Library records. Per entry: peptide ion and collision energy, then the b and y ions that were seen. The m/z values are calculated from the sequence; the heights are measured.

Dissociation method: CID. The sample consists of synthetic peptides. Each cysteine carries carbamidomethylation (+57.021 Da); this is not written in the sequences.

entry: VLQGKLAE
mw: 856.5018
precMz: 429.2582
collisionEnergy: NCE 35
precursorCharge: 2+
m/z int annotation
148.0604 80 y1
213.1598 470 b2
219.0975 40 y2
323.1819 360 y6++
332.1816 10 y3
341.2183 260 b3
355.7316 30 b7++
379.7240 140 y7++
398.2398 20 b4
460.2766 20 y4
517.2980 579 y5
526.3348 20 b5
639.4188 50 b6
645.3566 999 y6
710.4559 190 b7
758.4407 40 y7

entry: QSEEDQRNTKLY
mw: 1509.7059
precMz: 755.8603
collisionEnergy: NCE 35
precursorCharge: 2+
m/z int annotation
295.1652 62 y2
345.1405 25 b3
423.2602 37 y3
461.7589 212 y7++
474.1831 25 b4
519.2723 50 y8++
524.3079 25 y4
544.7338 25 b9++
583.7936 50 y9++
589.2100 150 b5
608.7812 212 b10++
638.3508 112 y5
648.3149 799 y10++
665.3233 999 b11++
691.8309 50 y11++
794.4519 62 y6
873.3697 37 b7
922.5105 537 y7
987.4126 37 b8
1037.5375 87 y8
1088.4603 125 b9
1166.5801 50 y9
1216.5553 37 b10
1295.6227 25 y10

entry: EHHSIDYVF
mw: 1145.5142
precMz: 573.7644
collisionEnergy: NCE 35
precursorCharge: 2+
m/z int annotation
166.0863 20 y1
265.1547 40 y2
267.1088 20 b2
428.2180 20 y3
441.6907 100 b7++
491.1997 999 b4
719.3107 20 b6
882.3741 70 b7
981.4424 80 b8

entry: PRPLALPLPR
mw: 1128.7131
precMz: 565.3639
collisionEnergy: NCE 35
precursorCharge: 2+
m/z int annotation
175.1190 30 y1
254.1611 310 b2
272.1717 30 y2
373.2396 30 b7++
385.2558 10 y3
438.7869 30 y8++
464.2980 20 b4
478.3080 10 b9++
482.3085 80 y4
516.8375 80 y9++
535.3351 60 b5
595.3926 40 y5
648.4191 70 b6
666.4297 50 y6
745.4719 10 b7
779.5138 20 y7
858.5560 160 b8
876.5665 999 y8
955.6088 40 b9

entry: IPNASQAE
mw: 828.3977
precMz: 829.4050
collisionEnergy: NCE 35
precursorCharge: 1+
m/z int annotation
325.1870 90 b3
347.1561 40 y3
396.2242 260 b4
434.1881 50 y4
483.2562 260 b5
505.2253 60 y5
611.3148 989 b6
619.2682 150 y6
682.3519 999 b7
716.3210 719 y7

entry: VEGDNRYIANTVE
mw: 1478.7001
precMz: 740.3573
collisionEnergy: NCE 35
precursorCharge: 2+
m/z int annotation
247.1288 69 y2
348.1765 52 y3
401.1667 69 b4
462.2195 103 y4
515.2096 69 b5
533.2566 172 y5
566.7727 52 b10++
617.2966 792 b11++
626.3018 34 y11++
646.3406 69 y6
666.8307 999 b12++
671.3107 69 b6
690.8231 52 y12++
809.4039 34 y7
834.3741 103 b7
947.4581 620 b8
1018.4952 344 b9
1079.5480 86 y9
1132.5382 258 b10
1233.5858 190 b11
1251.5964 69 y11
1332.6543 17 b12

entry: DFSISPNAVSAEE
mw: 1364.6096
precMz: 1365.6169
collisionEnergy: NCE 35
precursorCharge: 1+
m/z int annotation
534.2406 30 y5
550.2507 20 b5
605.2777 20 y6
719.3206 30 y7
761.3464 20 b7
816.3734 989 y8
832.3835 120 b8
903.4054 999 y9
931.4520 699 b9
1016.4895 110 y10
1018.4840 190 b10
1089.5211 320 b11
1103.5215 290 y11
1218.5637 519 b12
1250.5900 30 y12